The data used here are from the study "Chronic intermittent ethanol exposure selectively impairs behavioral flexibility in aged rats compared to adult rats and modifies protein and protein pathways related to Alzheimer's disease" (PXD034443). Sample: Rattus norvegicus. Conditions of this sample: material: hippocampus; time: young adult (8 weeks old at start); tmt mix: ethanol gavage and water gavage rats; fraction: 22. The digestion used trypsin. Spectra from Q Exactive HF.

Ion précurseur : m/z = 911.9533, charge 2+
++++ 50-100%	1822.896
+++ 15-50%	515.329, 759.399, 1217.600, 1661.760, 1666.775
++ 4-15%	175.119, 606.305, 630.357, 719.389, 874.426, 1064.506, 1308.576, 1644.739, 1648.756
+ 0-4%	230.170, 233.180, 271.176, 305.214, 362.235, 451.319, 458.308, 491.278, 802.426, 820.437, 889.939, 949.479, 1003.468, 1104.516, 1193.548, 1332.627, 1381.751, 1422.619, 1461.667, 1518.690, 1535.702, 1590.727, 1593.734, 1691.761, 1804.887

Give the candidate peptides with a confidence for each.
[+304.2071]-GEDLTEDEDGGIIR
Estimated confidence: 0.99

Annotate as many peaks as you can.
m/z 1822.896: precursor
m/z 515.329: y5
m/z 759.399: y7
m/z 1217.600: y11
m/z 606.305: b3
m/z 175.119: y1
m/z 1308.576: b9
m/z 1064.506: b7
m/z 874.426: y8
m/z 630.357: y6
m/z 719.389: b4
m/z 1422.619: b11
m/z 1104.516: y10
m/z 1332.627: y12
m/z 820.437: b5
m/z 949.479: b6
m/z 271.176: y2-NH3
m/z 491.278: b2
m/z 305.214: whole tag
m/z 1003.468: y9
m/z 1193.548: b8
m/z 362.235: b1
m/z 1535.702: b12
m/z 1461.667: y13
m/z 802.426: b5-H2O
m/z 458.308: y4

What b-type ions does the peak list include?
b1, b2, b3, b4, b5, b6, b7, b8, b9, b11 and b12.

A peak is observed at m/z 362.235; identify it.
m/z 362.235, ion b1, the first residue (G), charge 1+.

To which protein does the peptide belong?
Peptidyl-prolyl cis-trans isomerase FKBP4 (Fkbp4, Q9QVC8), residues 139 to 152.

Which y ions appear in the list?
y1, y4, y5, y6, y7, y8, y9, y10, y11, y12 and y13.